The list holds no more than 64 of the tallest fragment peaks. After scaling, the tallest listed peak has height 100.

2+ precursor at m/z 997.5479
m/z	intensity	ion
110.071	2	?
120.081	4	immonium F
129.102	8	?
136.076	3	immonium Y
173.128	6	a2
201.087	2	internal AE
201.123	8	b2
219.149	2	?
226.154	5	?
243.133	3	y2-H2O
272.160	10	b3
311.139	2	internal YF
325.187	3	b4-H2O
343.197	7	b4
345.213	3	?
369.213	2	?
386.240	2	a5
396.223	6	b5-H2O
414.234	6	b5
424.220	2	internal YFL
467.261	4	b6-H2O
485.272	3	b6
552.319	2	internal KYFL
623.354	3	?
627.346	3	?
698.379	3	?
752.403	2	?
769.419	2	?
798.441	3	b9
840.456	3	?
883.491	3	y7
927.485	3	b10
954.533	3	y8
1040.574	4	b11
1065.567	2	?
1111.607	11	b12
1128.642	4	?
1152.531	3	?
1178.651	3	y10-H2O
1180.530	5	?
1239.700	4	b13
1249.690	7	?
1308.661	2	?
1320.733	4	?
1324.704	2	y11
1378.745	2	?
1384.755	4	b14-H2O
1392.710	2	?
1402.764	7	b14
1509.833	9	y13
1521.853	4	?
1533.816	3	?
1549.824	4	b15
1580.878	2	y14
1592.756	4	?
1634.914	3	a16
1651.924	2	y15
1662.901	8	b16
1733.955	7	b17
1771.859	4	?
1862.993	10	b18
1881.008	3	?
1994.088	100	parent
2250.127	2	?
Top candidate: SLAAAAGKQELAKYFLAEL, confident
Mods: none; Monoisotopic mass: 1993.0884 Da; Precursor mass error: -3.6 ppm; Backbone bonds with an ion: 16 of 18; Taxon: Homo sapiens; Observed mass: 1993.081 Da; Residues the ladder does not order: S1-L2, G7-K8

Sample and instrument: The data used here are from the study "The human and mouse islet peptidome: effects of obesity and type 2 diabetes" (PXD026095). Organisms in this study: Homo sapiens and Mus musculus. Protease: none. MS/MS acquired on Q Exactive.